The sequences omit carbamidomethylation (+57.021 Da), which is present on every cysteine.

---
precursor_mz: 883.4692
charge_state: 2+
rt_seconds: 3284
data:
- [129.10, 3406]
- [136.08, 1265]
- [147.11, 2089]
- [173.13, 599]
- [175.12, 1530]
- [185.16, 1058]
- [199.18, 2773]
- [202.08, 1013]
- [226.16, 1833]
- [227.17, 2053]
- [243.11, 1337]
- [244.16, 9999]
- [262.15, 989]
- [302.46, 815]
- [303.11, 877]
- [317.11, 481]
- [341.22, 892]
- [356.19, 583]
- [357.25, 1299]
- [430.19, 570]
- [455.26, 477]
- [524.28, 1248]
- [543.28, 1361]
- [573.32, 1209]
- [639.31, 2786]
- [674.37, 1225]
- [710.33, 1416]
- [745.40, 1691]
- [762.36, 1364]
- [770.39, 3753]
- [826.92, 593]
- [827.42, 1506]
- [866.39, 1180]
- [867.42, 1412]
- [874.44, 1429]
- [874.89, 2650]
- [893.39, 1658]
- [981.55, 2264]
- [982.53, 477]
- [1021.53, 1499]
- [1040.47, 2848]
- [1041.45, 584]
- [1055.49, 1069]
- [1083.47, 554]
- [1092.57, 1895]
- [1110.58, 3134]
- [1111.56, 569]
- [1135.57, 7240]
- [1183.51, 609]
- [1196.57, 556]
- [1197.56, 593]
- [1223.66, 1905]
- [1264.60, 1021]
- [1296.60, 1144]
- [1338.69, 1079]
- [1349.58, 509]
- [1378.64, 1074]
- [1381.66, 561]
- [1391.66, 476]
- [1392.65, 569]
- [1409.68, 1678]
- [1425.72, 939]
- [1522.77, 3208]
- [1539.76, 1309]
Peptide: LLNSDLEVHATSELPK
How sure: very high, 99%
Modified residues: none | Molecular formula: C77H128N20O27 | Mass error: -1.1 ppm | Share of listed intensity explained: 55% | Backbone bonds with an ion: 13 of 15 | Species: Nasonia vitripennis | Residues whose order the peaks leave open: V8-H9, S12-E13
Peaks accounted for: 244.16: y2, 770.39: y14^2, 129.10: y1-H2O, 1522.77: b14, 1110.58: y10, 199.18: a2, 981.55: y9, 147.11: y1, 227.17: b2, 1223.66: y11, 1092.57: b10, 226.16: y2-H2O, 745.40: y7, 1409.68: b13, 1021.53: b9, 543.28: b5, 1539.76: y14, 357.25: y3, 674.37: y6, 573.32: y5, 1338.69: y12, 202.08: internal-NS, 1425.72: y13, 341.22: b3, 826.92: y15^2, 430.19: internal-LNSD, 1392.65: b13-NH3, 317.11: internal-NSD, 1391.66: b13-H2O

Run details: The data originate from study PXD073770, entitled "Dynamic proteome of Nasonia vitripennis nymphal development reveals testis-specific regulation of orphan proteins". The sample material stems from Nasonia vitripennis. Protein digestion was performed with trypsin. MS/MS acquired on Q Exactive HF.